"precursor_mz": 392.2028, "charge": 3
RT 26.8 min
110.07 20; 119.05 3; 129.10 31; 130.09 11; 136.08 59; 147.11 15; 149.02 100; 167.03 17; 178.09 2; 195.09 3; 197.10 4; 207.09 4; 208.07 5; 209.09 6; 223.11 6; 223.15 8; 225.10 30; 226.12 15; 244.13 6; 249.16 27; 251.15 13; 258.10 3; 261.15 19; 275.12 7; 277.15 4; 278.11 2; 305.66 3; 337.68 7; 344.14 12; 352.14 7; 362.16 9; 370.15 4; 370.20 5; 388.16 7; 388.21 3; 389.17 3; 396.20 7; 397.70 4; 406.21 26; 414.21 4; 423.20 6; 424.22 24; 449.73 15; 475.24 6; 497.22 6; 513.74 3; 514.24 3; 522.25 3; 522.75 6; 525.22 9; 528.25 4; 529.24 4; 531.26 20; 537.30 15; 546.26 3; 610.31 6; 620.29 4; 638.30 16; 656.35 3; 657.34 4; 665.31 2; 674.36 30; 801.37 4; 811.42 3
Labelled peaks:
ion	m/z
y1 +K	147.11
y2 +N	261.15
y3 +Y	424.22
y4 +I	537.30
y5 +H	674.36
y5^2+	337.68
y6 +H	811.42
y6^2+	406.21
y7^2+ +S	449.73
y8^2+ +Y	531.26
b2 +IY	277.15
b5 +SHH	638.30
y1-H2O	129.10
y1-NH3	130.09
y2-NH3	244.13
y5-NH3	657.34
y6-NH3^2+	397.70
y8-H2O^2+	522.25
b5-H2O	620.29
a2	249.16
a5	610.31
internal SH-CO	197.10
internal SH-H2O	207.09
internal HI-CO	223.15
internal SH	225.10
internal HI	251.15
internal HH	275.12
internal YN	278.11
internal SHH-H2O	344.14
internal SHH	362.16
internal YSH-H2O	370.15
internal YSH	388.16
internal HHI	388.21
internal HIY	414.21
internal SHHI	475.24
internal YSHH	525.22
internal HIYN	528.25
immonium H	110.07
immonium Y	136.08
First choice: IYSHHIYNK - high, 99%
Calculated monoisotopic mass: 1173.5931 Da; Error: -5.5 ppm

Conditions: In terms of species, the sample is from Homo sapiens. The technique used to fragment the peptides was HCD.